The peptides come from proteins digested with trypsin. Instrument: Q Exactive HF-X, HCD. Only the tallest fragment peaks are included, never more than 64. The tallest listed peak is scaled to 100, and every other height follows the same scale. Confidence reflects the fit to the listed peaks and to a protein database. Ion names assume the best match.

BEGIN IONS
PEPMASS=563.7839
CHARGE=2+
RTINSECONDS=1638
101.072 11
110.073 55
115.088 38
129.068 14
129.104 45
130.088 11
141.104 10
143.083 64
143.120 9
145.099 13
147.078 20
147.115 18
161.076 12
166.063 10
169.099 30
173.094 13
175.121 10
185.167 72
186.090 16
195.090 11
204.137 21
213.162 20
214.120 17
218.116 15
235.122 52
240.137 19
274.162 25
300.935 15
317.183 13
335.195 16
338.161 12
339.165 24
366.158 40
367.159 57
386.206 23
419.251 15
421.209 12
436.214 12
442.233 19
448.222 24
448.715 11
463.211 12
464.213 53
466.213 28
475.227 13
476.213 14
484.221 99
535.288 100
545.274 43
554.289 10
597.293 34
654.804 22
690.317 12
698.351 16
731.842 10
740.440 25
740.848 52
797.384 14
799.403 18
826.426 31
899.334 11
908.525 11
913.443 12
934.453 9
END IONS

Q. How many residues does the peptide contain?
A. Peptide length = 12 residues.

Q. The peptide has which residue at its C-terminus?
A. G, glycine.

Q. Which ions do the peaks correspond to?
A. 110.073 (Imm-H) | 115.088 (a2) | 143.083 (b2) | 214.120 (b3) | 448.222 (y9-18^2) | 448.715 (y9-17^2) | 466.213 (y5-18) | 484.221 (y5) | 698.351 (y7) | 799.403 (y8) | 913.443 (y9)

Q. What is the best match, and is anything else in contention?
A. AAANTTLPHSSG (0.99)

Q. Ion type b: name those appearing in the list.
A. b2 and b3.